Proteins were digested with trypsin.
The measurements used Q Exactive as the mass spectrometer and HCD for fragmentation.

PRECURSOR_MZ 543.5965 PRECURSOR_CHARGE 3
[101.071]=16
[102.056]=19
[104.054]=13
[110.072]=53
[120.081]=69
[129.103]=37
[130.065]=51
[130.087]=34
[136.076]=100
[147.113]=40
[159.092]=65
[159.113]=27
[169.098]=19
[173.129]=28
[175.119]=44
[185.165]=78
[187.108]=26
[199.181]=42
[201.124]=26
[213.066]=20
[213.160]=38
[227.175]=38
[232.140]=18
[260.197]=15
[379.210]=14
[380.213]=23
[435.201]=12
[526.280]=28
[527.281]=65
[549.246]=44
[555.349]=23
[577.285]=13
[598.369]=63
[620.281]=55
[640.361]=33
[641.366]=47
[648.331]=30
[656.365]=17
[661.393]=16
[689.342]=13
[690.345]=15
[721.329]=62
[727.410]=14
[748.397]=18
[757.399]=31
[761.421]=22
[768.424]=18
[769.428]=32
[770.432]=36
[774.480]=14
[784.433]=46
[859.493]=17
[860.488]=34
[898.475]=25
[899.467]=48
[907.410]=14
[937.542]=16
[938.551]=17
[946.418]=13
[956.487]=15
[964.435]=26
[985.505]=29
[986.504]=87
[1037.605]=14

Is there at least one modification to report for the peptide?
No.

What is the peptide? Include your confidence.
- IVTSTYGWTANMER [0.99]

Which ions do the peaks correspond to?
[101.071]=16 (unassigned)
[102.056]=19 (Imm-E)
[104.054]=13 (Imm-M)
[110.072]=53 (unassigned)
[120.081]=69 (unassigned)
[129.103]=37 (unassigned)
[130.065]=51 (unassigned)
[130.087]=34 (unassigned)
[136.076]=100 (Imm-Y)
[147.113]=40 (unassigned)
[159.092]=65 (Imm-W)
[159.113]=27 (unassigned)
[169.098]=19 (unassigned)
[173.129]=28 (unassigned)
[175.119]=44 (y1+)
[185.165]=78 (a2+)
[187.108]=26 (unassigned)
[199.181]=42 (unassigned)
[201.124]=26 (unassigned)
[213.066]=20 (unassigned)
[213.160]=38 (b2+)
[227.175]=38 (unassigned)
[232.140]=18 (unassigned)
[260.197]=15 (unassigned)
[379.210]=14 (unassigned)
[380.213]=23 (unassigned)
[435.201]=12 (y3+)
[526.280]=28 (unassigned)
[527.281]=65 (unassigned)
[549.246]=44 (y4+)
[555.349]=23 (unassigned)
[577.285]=13 (unassigned)
[598.369]=63 (unassigned)
[620.281]=55 (y5+)
[640.361]=33 (unassigned)
[641.366]=47 (unassigned)
[648.331]=30 (unassigned)
[656.365]=17 (unassigned)
[661.393]=16 (unassigned)
[689.342]=13 (unassigned)
[690.345]=15 (unassigned)
[721.329]=62 (y6+)
[727.410]=14 (unassigned)
[748.397]=18 (unassigned)
[757.399]=31 (unassigned)
[761.421]=22 (unassigned)
[768.424]=18 (unassigned)
[769.428]=32 (unassigned)
[770.432]=36 (unassigned)
[774.480]=14 (unassigned)
[784.433]=46 (unassigned)
[859.493]=17 (unassigned)
[860.488]=34 (unassigned)
[898.475]=25 (unassigned)
[899.467]=48 (unassigned)
[907.410]=14 (y7+)
[937.542]=16 (unassigned)
[938.551]=17 (unassigned)
[946.418]=13 (y8-H2O+)
[956.487]=15 (unassigned)
[964.435]=26 (y8+)
[985.505]=29 (unassigned)
[986.504]=87 (unassigned)
[1037.605]=14 (unassigned)

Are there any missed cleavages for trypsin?
Missed cleavages: none.